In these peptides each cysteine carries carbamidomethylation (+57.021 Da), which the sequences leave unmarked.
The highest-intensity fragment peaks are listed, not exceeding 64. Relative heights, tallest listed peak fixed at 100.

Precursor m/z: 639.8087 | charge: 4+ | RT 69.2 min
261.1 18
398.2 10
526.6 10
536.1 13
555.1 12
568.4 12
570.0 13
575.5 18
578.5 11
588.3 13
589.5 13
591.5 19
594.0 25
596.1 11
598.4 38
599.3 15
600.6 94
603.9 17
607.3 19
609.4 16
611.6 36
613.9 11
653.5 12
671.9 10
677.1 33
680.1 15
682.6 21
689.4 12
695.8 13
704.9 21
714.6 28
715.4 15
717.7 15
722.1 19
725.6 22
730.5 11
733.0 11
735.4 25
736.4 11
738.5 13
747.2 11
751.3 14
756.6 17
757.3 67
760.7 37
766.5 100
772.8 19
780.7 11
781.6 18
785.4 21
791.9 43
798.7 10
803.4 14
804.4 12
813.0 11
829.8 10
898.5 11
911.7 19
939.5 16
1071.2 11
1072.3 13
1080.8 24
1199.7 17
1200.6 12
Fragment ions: 261.1 y2, 398.2 y3, 598.4 y5, 599.3 y5 M+1, 600.6 y10++, 725.6 y12++, 735.4 y6, 736.4 y6 M+1, 756.6 b14++, 829.8 b15++, 898.5 y7, 911.7 b16++, 1071.2 b19-H2O++, 1199.7 y10, 1200.6 y10 M+1
First choice: NAGTKDKTYQSYPGFYHSLHIE, probability 99%
Molecular formula: C116H166N30O36; Monoisotopic mass: 2555.2081 Da; Precursor mass error: -0.9 ppm; Backbone bonds with an ion: 8 of 21; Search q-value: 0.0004; Taxon: Schizosaccharomyces pombe; Observed mass: 2555.206 Da; Order not fixed by the main ion series: N1-Q10, S11-Y12, P13-G14, S18-L19, I21-E22

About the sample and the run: This sample is of Schizosaccharomyces pombe OY26 origin. The sample: strain: oy26; material: whole cell lysate; extract: in-gel digest with GluC. The enzyme used for digestion was Glu-C. The instrument in this experiment was LTQ Orbitrap Elite; ions were fragmented by CID. Expect fragment mass errors of up to 0.5 m/z.